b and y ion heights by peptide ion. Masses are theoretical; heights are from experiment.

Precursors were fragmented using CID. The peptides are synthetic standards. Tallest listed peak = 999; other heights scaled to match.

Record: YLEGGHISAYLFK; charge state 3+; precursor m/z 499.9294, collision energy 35
611.317 Th, 999 y11 2+ | 602.803 Th, 190 b11 2+
667.859 Th, 170 y12 2+ | 277.155 Th, 130 b2
546.795 Th, 100 y10 2+ | 728.398 Th, 30 y6
406.197 Th, 20 b3 | 657.299 Th, 10 b6
841.482 Th, 10 y7

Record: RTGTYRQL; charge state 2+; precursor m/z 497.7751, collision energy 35
432.228 Th, 999 b7 2+ | 368.198 Th, 909 b6 2+
838.442 Th, 400 y7 | 579.289 Th, 370 b5
416.225 Th, 260 b4 | 737.394 Th, 220 y6
735.390 Th, 190 b6 | 419.725 Th, 110 y7 2+
258.156 Th, 90 b2 | 260.160 Th, 80 y2
369.201 Th, 50 y6 2+ | 680.373 Th, 50 y5
315.178 Th, 30 b3 | 340.690 Th, 20 y5 2+
290.166 Th, 10 y4 2+

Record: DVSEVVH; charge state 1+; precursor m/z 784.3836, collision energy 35
530.246 Th, 999 b5 | 629.314 Th, 470 b6
255.145 Th, 280 y2 | 431.177 Th, 260 b4
669.357 Th, 260 y6 | 570.288 Th, 170 y5
354.214 Th, 100 y3 | 483.256 Th, 50 y4
302.135 Th, 20 b3

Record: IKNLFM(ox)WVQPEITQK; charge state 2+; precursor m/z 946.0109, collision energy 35
715.398 Th, 999 y6 | 1176.623 Th, 670 b9
1128.605 Th, 381 y9 | 1048.565 Th, 368 b8
1275.640 Th, 289 y10 | 843.457 Th, 276 y7
1515.803 Th, 250 b12 | 1422.709 Th, 237 y11
376.219 Th, 184 y3 | 889.469 Th, 145 y14 2+
1649.836 Th, 145 y13 | 825.421 Th, 131 y13 2+
489.303 Th, 118 y4 | 616.382 Th, 105 b5
763.417 Th, 105 b6 | 1402.719 Th, 105 b11
1535.793 Th, 92 y12 | 872.958 Th, 79 b14 2+
1616.850 Th, 79 b13 | 701.863 Th, 53 b11 2+
356.229 Th, 39 b3 | 469.313 Th, 39 b4
588.815 Th, 39 b9 2+ | 758.405 Th, 39 b12 2+
1744.909 Th, 39 b14 | 471.766 Th, 26 y8 2+
618.346 Th, 26 y5 | 808.929 Th, 26 b13 2+
949.496 Th, 26 b7 | 638.324 Th, 13 y10 2+
768.400 Th, 13 y12 2+

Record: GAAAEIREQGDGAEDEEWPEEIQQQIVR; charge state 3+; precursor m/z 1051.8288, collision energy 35
1239.669 Th, 999 y10 | 957.909 Th, 759 b18 2+
713.378 Th, 300 y11 2+ | 771.447 Th, 280 y6
620.338 Th, 260 y10 2+ | 864.869 Th, 230 b17 2+
1192.020 Th, 200 b22 2+ | 1490.184 Th, 190 b27 2+
884.531 Th, 160 y7 | 1013.574 Th, 130 y8
1914.810 Th, 130 b18 | 1440.650 Th, 120 b26 2+
643.389 Th, 110 y5 | 926.469 Th, 110 b9
1384.108 Th, 100 b25 2+ | 1425.749 Th, 100 y11
1728.731 Th, 100 b17 | 1256.049 Th, 90 b23 2+
1320.078 Th, 90 b24 2+ | 1321.110 Th, 90 y22 2+
1098.517 Th, 80 b11 | 1226.576 Th, 80 b13
515.330 Th, 70 y4 | 1006.435 Th, 70 b19 2+
1114.509 Th, 70 y19 2+ | 1142.616 Th, 70 y9
1243.059 Th, 60 y21 2+ | 1355.619 Th, 60 b14
669.368 Th, 50 b7 | 964.455 Th, 50 y15 2+
1135.478 Th, 50 b21 2+ | 387.271 Th, 40 y3
800.348 Th, 40 b16 2+ | 983.490 Th, 40 b10
1028.484 Th, 40 y17 2+ | 798.410 Th, 30 b8
842.420 Th, 30 y13 2+ | 899.934 Th, 30 y14 2+
1377.652 Th, 30 y23 2+ | 1442.173 Th, 30 y24 2+
1470.646 Th, 30 b15 | 613.792 Th, 20 b13 2+
777.899 Th, 20 y12 2+ | 999.974 Th, 20 y16 2+
1178.538 Th, 20 y20 2+ | 1554.791 Th, 20 y12
1599.688 Th, 20 b16 | 1085.998 Th, 10 y18 2+
1155.539 Th, 10 b12 | 1477.692 Th, 10 y25 2+

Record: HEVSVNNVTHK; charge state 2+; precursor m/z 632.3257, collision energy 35
997.543 Th, 999 y9 | 898.474 Th, 549 y8
267.109 Th, 436 b2 | 980.480 Th, 253 b9
712.374 Th, 197 y6 | 559.273 Th, 183 b10 2+
563.796 Th, 183 y10 2+ | 1126.585 Th, 183 y10
366.177 Th, 155 b3 | 879.432 Th, 141 b8
385.219 Th, 113 y3 | 811.442 Th, 84 y7
284.172 Th, 56 y2 | 552.278 Th, 56 b5
453.209 Th, 42 b4 | 598.331 Th, 42 y5
666.321 Th, 42 b6 | 780.363 Th, 42 b7
1117.538 Th, 42 b10 | 449.741 Th, 28 y8 2+
484.288 Th, 28 y4